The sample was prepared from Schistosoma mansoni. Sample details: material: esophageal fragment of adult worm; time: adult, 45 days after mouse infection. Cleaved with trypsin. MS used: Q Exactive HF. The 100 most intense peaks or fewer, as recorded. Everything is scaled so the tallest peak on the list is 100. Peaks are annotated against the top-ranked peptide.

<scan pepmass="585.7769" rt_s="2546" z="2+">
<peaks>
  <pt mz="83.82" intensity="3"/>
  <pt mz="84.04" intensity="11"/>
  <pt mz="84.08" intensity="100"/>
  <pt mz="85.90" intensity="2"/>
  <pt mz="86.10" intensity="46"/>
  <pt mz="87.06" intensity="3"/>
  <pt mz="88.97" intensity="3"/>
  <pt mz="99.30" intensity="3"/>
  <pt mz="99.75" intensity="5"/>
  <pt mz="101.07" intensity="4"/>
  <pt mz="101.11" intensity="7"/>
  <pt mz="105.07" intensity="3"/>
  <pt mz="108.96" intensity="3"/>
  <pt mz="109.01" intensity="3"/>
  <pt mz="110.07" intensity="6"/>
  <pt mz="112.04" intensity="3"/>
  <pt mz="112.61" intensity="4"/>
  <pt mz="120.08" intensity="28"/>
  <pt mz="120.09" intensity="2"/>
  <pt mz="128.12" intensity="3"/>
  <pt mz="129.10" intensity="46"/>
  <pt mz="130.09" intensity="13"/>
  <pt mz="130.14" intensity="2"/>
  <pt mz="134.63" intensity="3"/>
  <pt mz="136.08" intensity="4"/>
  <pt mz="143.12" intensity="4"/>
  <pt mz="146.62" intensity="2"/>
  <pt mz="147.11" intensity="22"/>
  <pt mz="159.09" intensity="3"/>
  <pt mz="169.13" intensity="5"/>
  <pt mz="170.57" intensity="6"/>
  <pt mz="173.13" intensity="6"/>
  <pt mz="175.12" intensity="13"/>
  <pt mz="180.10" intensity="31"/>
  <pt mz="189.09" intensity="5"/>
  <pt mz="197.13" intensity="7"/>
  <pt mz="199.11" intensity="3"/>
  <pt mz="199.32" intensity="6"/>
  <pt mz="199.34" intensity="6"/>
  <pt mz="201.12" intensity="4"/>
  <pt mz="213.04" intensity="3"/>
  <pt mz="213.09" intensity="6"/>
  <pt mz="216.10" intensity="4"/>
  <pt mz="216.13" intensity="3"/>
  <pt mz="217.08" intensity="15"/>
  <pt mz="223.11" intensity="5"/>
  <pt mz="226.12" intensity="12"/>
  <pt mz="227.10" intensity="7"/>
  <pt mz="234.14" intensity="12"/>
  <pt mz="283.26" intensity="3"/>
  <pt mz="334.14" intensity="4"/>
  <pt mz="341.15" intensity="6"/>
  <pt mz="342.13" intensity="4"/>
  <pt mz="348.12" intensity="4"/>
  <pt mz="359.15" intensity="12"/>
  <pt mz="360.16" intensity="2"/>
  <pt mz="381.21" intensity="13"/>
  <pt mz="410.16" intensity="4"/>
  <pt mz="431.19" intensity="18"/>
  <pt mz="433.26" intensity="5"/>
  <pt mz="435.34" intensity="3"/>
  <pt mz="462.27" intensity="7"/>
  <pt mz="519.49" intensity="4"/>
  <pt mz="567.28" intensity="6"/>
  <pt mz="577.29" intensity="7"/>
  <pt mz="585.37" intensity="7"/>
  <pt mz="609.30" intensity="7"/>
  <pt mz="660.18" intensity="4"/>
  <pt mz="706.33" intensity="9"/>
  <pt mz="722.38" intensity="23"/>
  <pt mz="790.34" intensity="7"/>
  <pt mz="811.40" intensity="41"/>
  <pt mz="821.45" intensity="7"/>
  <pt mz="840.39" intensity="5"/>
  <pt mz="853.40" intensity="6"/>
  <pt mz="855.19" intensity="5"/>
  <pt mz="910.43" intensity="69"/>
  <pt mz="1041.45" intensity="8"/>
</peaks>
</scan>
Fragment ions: 175.12 y1 | 462.27 y4 | 577.29 y5 | 706.33 y6 | 853.40 y7 | 910.43 y8 | 197.13 b2-CH4SO | 334.14 int GFE | 84.04 immonium E-H2O | 86.10 immonium L/I | 120.08 immonium F
Candidate: LM[Oxidation]GFEDSSLR
How sure: 0.90
Other candidates: none close
Molecular formula: C49H79N13O18S; Matched intensity: 26%; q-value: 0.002; Protein match: Fas-associated factor-related (G4V6D7); Position in protein: 54-63; Neutral mass: 1169.539 Da; Order taken from the database: L1-M2, S7-L9
Likely co-fragmented peptide: KDDPFADFSK (2+, m/z 585.28): 147.11 y1 | 234.14 y2 | 359.15 b3 | 381.21 y3 | 567.28 y5 | 811.40 y7 | 1041.45 y9